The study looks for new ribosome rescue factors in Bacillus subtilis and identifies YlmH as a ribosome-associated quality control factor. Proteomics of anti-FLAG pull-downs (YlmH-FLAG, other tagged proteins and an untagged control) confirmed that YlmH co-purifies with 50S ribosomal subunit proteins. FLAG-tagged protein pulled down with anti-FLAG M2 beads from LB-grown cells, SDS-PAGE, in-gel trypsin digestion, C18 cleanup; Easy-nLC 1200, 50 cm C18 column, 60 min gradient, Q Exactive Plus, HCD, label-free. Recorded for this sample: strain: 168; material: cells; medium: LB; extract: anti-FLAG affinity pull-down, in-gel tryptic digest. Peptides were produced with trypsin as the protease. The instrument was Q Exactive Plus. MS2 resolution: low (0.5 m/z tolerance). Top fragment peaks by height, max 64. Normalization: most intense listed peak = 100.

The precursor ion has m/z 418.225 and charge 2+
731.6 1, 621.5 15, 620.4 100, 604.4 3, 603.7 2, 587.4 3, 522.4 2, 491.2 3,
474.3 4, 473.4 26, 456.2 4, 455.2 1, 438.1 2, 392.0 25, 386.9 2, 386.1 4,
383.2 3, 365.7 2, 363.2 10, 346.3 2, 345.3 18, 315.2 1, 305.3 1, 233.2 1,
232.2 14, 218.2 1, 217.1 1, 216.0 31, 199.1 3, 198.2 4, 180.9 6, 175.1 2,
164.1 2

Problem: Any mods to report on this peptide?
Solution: The answer is no.

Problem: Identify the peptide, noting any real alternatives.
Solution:
1. SQFQIGR | very strong, 99%

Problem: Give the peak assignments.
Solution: 198.2 = b2-H2O; 216.0 = b2; 232.2 = y2; 345.3 = y3; 363.2 = b3; 456.2 = y4-NH3; 473.4 = y4; 491.2 = b4; 587.4 = b5-NH3; 604.4 = b5; 620.4 = y5; 621.5 = y5 isotope

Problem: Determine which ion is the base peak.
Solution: The peak at m/z 620.4 is assigned to y5, which represents the last 5 residues (FQIGR), charge 1+.

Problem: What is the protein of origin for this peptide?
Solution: Uncharacterized RNA methyltransferase YfjO (yfjO, O31545), residues 142 to 148.